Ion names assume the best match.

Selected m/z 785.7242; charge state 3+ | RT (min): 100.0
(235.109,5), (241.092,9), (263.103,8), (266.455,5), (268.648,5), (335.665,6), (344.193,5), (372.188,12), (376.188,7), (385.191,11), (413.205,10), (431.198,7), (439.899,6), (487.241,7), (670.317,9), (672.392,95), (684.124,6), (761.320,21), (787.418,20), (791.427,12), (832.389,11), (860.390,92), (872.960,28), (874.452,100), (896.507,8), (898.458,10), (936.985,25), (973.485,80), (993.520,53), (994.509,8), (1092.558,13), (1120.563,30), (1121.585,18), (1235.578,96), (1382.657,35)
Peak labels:
874.452 → y8
1235.578 → b9
672.392 → y6
860.390 → b6
973.485 → b7
1382.657 → b10
761.320 → b5
787.418 → y7
413.205 → internal-SDPL
263.103 → internal-FD
376.188 → internal-LFD
487.241 → b7^2
235.109 → internal-FD-28
Proposed peptide: [Carbamyl]-LRQC[Carbamidomethyl]C[Carbamidomethyl]VLFDFVSDPLSDLK - 0.90
Precursor error: +4.6 ppm
Explained intensity: 66%
Backbone bonds with an ion: 8 of 18
Measured neutral mass: 2354.151 Da
Residues the ladder does not order: L1-C5, F8-D9, P14-K19

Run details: Sample: Homo sapiens. Experimental condition: strain: U2OS; treatment: hydroxyurea; time: 2 h; extract: His10-SUMO-2 conjugate purification (denaturing). Enzyme used for proteolysis: trypsin. Fragmentation used: HCD.